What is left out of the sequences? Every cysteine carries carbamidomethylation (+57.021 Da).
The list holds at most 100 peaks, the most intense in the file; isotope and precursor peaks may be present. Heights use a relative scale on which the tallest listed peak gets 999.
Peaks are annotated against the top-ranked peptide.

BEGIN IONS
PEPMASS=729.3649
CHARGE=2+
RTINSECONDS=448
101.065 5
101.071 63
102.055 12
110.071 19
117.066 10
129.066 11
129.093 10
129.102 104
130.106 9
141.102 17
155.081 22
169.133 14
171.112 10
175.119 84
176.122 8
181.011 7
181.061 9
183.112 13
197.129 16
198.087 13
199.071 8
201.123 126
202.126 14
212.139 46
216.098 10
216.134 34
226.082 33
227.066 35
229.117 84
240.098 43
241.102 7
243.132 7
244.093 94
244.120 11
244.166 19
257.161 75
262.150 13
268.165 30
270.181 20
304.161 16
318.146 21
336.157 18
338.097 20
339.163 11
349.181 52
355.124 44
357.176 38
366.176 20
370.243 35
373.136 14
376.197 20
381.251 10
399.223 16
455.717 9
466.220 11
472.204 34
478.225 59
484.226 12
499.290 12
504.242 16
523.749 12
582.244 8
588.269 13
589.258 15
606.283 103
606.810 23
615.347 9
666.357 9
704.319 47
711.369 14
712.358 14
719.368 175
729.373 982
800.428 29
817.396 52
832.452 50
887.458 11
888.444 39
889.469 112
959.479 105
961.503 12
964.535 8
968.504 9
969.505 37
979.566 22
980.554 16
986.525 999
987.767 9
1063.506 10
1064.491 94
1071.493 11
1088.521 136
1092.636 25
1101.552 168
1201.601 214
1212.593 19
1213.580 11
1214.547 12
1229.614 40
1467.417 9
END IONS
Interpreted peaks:
mz,ion
101.071,Q immonium
102.055,E immonium
155.081,int(PG)
171.112,int(GL)
175.119,y1
176.122,y1 isotope
201.123,a2
202.126,a2 isotope
216.098,int(QD-CO)
229.117,b2
244.093,int(QD)
262.150,y2
268.165,int(PGL)
339.163,b3-H2O
349.181,y3
355.124,int(EQD-H2O)
357.176,b3
373.136,int(EQD)
381.251,int(PGLL)
472.204,b4
478.225,y4
588.269,y5-H2O
589.258,y5-NH3
606.283,y5
719.368,y6
832.452,y7
889.469,y8
969.505,y9-NH3
986.525,y9
1101.552,y10
1212.593,y11-NH3
1229.614,y11
Ranking:
1) VEQDPGLLQESSR 0.99
PTMs: none
Backbone bonds with an ion: 11 of 12
Measured neutral mass: 1456.715 Da

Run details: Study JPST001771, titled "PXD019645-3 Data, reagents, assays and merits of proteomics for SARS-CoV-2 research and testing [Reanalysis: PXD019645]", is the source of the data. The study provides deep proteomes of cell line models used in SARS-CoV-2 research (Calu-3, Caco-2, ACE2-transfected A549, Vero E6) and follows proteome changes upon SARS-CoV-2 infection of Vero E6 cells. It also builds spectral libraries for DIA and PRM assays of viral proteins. Digestion: trypsin. The data come from Orbitrap Fusion Lumos.